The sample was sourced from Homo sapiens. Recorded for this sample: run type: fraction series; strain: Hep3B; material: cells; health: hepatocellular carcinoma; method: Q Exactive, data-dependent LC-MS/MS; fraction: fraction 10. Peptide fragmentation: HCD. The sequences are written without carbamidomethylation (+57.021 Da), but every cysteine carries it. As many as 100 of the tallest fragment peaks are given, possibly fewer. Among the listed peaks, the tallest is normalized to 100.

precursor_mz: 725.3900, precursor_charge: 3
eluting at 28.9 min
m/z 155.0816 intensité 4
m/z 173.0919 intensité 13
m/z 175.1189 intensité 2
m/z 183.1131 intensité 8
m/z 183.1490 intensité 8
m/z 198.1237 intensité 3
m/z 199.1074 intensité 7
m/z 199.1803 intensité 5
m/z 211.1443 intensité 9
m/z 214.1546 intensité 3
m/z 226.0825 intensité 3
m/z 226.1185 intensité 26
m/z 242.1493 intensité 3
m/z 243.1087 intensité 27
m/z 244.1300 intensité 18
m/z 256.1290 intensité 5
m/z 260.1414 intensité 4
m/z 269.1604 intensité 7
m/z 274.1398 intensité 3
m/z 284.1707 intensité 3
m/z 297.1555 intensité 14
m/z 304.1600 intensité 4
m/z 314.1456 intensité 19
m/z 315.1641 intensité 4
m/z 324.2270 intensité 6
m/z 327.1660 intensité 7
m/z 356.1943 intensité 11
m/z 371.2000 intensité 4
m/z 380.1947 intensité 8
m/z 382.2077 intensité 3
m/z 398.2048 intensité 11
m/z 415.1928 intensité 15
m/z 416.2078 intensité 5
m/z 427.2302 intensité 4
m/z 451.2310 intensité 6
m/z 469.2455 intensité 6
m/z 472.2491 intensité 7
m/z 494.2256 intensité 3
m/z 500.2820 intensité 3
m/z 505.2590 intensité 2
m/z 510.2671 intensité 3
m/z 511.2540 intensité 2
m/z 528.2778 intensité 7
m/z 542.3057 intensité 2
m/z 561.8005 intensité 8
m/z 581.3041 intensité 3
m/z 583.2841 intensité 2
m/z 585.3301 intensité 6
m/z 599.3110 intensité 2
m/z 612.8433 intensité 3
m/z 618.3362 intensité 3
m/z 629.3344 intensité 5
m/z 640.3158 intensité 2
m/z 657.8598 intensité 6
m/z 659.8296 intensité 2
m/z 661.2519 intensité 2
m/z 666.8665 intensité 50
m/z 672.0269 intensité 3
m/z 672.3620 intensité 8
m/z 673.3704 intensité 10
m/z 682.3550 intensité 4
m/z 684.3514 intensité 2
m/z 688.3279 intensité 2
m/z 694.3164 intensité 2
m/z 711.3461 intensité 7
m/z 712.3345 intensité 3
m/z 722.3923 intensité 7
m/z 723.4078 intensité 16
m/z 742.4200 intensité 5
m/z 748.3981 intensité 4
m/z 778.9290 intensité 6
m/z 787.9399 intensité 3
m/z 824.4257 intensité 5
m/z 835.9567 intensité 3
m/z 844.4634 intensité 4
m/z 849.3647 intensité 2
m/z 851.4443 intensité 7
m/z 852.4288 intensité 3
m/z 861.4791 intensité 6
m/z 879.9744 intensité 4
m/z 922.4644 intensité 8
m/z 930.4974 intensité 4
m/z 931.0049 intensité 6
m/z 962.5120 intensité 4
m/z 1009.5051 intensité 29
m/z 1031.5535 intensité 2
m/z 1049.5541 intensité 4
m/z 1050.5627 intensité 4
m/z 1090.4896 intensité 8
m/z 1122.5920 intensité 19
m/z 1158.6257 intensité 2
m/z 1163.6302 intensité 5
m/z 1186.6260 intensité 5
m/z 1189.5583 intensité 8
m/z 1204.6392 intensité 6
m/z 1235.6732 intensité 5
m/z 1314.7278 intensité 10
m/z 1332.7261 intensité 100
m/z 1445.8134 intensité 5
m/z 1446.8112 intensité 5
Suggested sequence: AATATANQIPIISAEHLTSHK
Match probability: 99%
Formula: C94H156N28O31
Mass error: -0.4 ppm
Bonds covered: 16 of 20
Protein match: Muscleblind-like protein 1 (MBNL1, Q9NR56)
Position in protein: 363-383
Protein's organism: Homo sapiens
Measured neutral mass: 2173.148 Da
Peak annotations:
| m/z | ion |
|---|---|
| 1332.7261 | y12 |
| 666.8665 | y12^2 |
| 1009.5051 | y9 |
| 243.1087 | internal NQ |
| 226.1185 | b3-H2O |
| 314.1456 | internal ANQ |
| 1122.5920 | y10 |
| 244.1300 | b3 |
| 723.4078 | y13^2 |
| 415.1928 | internal TANQ |
| 297.1555 | b4-H2O |
| 173.0919 | internal AT |
| 398.2048 | b5-H2O |
| 356.1943 | internal NQI |
| 1314.7278 | y12-H2O |
| 211.1443 | internal IP |
| 183.1490 | internal IP-CO |
| 380.1947 | internal EHL |
| 561.8005 | y10^2 |
| 922.4644 | y8 |
| 851.4443 | y7 |
| 711.3461 | b8-H2O |
| 722.3923 | y6 |
| 472.2491 | y4 |
| 469.2455 | b6-H2O |
| 931.0049 | y17^2 iso1 |
| 657.8598 | y12-H2O^2 |
| 778.9290 | y14-NH3^2 |
| 324.2270 | internal IPI |
| 451.2310 | internal AEHL |
| 585.3301 | y5 |
| 824.4257 | b9-H2O |
| 416.2078 | b5 |
| 256.1290 | internal TAT-H2O |
| 1446.8112 | y13 iso1 |
| 1235.6732 | y11 |
| 1445.8134 | y13 |
| 844.4634 | y15^2 |
| 315.1641 | b4 |
| 155.0816 | internal AT-H2O |
| 427.2302 | internal ANQI |
| 879.9744 | y16^2 |
| 371.2000 | y3 |
| 930.4974 | y17^2 |
| 242.1493 | internal QI |
| 618.3362 | y11^2 |
| 274.1398 | internal TAT |
| 214.1546 | internal QI-CO |
| 712.3345 | b8-NH3 |
| 284.1707 | y2 |
| 835.9567 | y15-NH3^2 |
| 583.2841 | b7-H2O |
| 505.2590 | y9^2 |